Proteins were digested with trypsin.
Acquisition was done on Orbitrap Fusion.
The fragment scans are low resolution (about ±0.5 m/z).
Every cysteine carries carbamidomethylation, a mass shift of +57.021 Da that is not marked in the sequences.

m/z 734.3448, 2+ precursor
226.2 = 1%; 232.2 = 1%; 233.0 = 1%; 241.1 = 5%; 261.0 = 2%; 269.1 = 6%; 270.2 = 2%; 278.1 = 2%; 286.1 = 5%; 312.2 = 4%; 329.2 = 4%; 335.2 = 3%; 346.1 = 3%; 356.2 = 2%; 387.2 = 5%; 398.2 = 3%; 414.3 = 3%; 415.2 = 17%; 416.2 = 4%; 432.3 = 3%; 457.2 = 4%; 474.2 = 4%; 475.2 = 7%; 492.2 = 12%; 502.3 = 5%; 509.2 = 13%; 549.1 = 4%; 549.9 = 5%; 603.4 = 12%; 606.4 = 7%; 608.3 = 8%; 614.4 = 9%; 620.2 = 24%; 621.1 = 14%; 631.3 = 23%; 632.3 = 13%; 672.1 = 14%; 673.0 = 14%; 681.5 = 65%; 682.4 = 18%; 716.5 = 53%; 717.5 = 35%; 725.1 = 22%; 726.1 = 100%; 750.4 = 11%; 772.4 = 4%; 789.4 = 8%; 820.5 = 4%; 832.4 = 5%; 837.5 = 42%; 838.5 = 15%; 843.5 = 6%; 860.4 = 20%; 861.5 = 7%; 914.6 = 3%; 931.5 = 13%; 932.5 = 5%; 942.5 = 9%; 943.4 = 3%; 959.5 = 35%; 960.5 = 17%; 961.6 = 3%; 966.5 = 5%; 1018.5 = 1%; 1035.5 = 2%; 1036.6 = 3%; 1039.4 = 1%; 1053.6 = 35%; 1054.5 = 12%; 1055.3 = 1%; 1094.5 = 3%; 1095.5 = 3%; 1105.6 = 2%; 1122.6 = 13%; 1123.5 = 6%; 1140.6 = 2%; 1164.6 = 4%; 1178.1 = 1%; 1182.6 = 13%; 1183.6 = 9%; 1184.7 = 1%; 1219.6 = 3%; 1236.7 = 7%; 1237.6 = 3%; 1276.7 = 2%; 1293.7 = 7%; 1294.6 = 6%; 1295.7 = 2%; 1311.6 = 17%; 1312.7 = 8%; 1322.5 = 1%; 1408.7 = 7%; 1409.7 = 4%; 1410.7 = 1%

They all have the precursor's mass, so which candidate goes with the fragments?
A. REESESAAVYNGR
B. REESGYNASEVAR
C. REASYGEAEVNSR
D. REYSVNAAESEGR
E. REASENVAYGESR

A (REESESAAVYNGR). Ion matches (b and y): 20 for A, 11 for B, 8 for C, 8 for D and 6 for E.

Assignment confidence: very high
Explained peaks: y2 = 232.2 | b2-NH3 = 269.1 | b2 = 286.1 | y3-NH3 = 329.2 | y3 = 346.1 | a3 = 387.2 | b3-NH3 = 398.2 | b3 = 415.2 | b3 iso1 = 416.2 | a4 = 474.2 | y4-NH3 = 492.2 | b4 = 502.3 | y4 = 509.2 | a5 = 603.4 | y5 = 608.3 | b5-NH3 = 614.4 | b5 = 631.3 | b5 iso1 = 632.3 | p-H2O^2 = 725.1 | y7 = 750.4 | b7-NH3 = 772.4 | b7 = 789.4 | y8-NH3 = 820.5 | a8 = 832.4 | y8 = 837.5 | y8 iso1 = 838.5 | b8-NH3 = 843.5 | b8 = 860.4 | b8 iso1 = 861.5 | a9 = 931.5 | b9-NH3 = 942.5 | b9-NH3 iso1 = 943.4 | b9 = 959.5 | b9 iso1 = 960.5 | y9 = 966.5 | y10-H2O = 1035.5 | y10-NH3 = 1036.6 | y10 = 1053.6 | y10 iso1 = 1054.5 | b10-NH3 = 1105.6 | b10 = 1122.6 | b10 iso1 = 1123.5 | y11-H2O = 1164.6 | y11 = 1182.6 | y11 iso1 = 1183.6 | b11-NH3 = 1219.6 | b11 = 1236.7 | b11 iso1 = 1237.6 | y12 = 1311.6 | y12 iso1 = 1312.7